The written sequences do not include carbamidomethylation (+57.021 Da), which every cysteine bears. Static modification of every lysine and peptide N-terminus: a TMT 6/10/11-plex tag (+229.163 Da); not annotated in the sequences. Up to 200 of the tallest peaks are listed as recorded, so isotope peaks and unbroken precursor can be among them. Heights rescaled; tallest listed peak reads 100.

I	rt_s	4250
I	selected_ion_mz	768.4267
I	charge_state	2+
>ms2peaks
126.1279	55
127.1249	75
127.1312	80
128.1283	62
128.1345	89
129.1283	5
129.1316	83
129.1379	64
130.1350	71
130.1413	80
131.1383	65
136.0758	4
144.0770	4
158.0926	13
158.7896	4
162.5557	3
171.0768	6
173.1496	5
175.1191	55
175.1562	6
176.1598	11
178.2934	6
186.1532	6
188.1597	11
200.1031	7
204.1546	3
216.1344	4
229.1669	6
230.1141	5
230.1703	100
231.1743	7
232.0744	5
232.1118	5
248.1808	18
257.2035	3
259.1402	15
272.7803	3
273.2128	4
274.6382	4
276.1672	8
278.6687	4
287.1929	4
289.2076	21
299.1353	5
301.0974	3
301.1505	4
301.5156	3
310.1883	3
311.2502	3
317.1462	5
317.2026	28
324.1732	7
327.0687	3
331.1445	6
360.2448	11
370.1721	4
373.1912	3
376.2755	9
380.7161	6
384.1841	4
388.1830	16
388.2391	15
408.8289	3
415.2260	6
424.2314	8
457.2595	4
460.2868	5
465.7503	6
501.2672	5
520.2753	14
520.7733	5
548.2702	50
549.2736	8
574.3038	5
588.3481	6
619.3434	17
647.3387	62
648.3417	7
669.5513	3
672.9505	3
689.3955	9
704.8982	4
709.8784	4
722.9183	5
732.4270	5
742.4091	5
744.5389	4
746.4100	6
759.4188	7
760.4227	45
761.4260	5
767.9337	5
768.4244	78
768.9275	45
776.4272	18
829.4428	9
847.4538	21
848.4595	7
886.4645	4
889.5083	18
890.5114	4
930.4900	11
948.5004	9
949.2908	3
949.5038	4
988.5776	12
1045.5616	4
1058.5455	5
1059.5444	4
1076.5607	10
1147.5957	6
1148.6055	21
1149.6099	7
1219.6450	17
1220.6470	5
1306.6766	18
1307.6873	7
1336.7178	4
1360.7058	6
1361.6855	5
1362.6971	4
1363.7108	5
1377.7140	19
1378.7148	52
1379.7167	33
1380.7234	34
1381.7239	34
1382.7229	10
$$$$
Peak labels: 175.1191: y1; 276.1672: y2; 460.2868: y4; 588.3481: y5; 689.3955: y6; 776.4272: y7; 889.5083: y8; 988.5776: y9; 1148.6055: y10; 1219.6450: y11; 317.2026: b1; 388.2391: b2; 548.2702: b3; 647.3387: b4; 760.4227: b5; 847.4538: b6; 948.5004: b7; 1076.5607: b8; 1147.5957: b9; 158.0926: y1-NH3; 259.1402: y2-NH3; 742.4091: b5-H2O; 829.4428: b6-H2O; 930.4900: b7-H2O; 1058.5455: b8-H2O; 289.2076: a1; 360.2448: a2; 520.2753: a3; 619.3434: a4; 732.4270: a5; 759.4188: prec-H2O^2+; 768.4244: prec^2+; 200.1031: QA internal; 230.1141: TQ internal; 232.0744: AC internal; 299.1353: STQ-H2O internal; 301.1505: TQA internal; 317.1462: STQ internal; 331.1445: ACV internal; 373.1912: CVL internal; 388.1830: STQA internal; 230.1703: cleaved tag; 126.1279: reporter ion; 127.1249: reporter ion; 127.1312: reporter ion; 128.1283: reporter ion; 128.1345: reporter ion; 129.1283: reporter ion; 129.1316: reporter ion; 129.1379: reporter ion; 130.1350: reporter ion; 130.1413: reporter ion; 131.1383: reporter ion; 231.1743: cleaved tag isotope; 549.2736: b3 isotope; 648.3417: b4 isotope; 761.4260: b5 isotope; 768.9275: prec^2+ isotope; 848.4595: b6 isotope; 890.5114: y8 isotope; 949.5038: b7 isotope; 1059.5444: b8-H2O isotope; 1149.6099: y10 isotope; 1220.6470: y11 isotope
Interpretation: SACVLSTQAITR (very strong)
Calculated monoisotopic mass: 1534.8340 Da
Error: +3.1 ppm
Share of listed intensity explained: 77%
Cleavages seen: 11 of 11

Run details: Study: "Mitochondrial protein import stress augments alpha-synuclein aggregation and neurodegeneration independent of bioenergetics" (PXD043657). Sample species: Mus musculus. Experimental condition: material: spinal cord, Triton X-100 insoluble fraction; extract: 0.5% Triton X-100 insoluble fraction. The protease used was trypsin. Instrument used: Orbitrap Fusion Lumos.